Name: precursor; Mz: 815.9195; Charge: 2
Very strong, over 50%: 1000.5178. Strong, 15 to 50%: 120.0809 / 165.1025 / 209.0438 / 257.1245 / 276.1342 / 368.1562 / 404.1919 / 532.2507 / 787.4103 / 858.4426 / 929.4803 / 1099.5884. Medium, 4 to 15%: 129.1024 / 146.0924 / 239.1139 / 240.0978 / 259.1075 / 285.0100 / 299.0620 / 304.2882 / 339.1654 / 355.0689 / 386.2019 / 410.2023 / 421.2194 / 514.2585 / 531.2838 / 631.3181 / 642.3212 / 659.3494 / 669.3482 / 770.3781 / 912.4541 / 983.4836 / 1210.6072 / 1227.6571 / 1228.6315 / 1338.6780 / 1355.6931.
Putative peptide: FQQQVAAAQQQQQK
Estimated confidence: firm, 99%
Not ruled out: none
Mods: none | Precursor mass error: +1.3 ppm | Share of listed intensity explained: 75% | Bonds covered: 9 of 13 | Source protein: AP2 domain transcription factor AP2VIII-2 (TGGT1_233120, S7V332) | Species: Toxoplasma gondii
Ion assignments:
mz,ion
531.28,y(4)
659.35,y(5) +Q
787.41,y(6) +Q
858.44,y(7) +A
929.48,y(8) +A
1000.52,y(9) +A
1099.59,y(10) +V
1227.66,y(11) +Q
1355.69,y(12) +Q
276.13,b(2) +FQ
404.19,b(3) +Q
532.25,b(4) +Q
631.32,b(5) +V
129.10,y(1)-H2O
386.20,y(3)-NH3
514.26,y(4)-NH3
642.32,y(5)-NH3
770.38,y(6)-NH3
421.22,y(7)-NH3++
912.45,y(8)-NH3
983.48,y(9)-NH3
259.11,b(2)-NH3
1210.61,b(11)-H2O
1338.68,b(12)-H2O
257.12,internal QQ
120.08,imm F

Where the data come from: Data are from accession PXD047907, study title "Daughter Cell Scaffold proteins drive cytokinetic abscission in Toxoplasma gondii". The specimen is from Toxoplasma gondii GT1. Recorded for this sample: material: tachyzoites. Digestion of the proteins employed trypsin. Spectrometer: Q Exactive.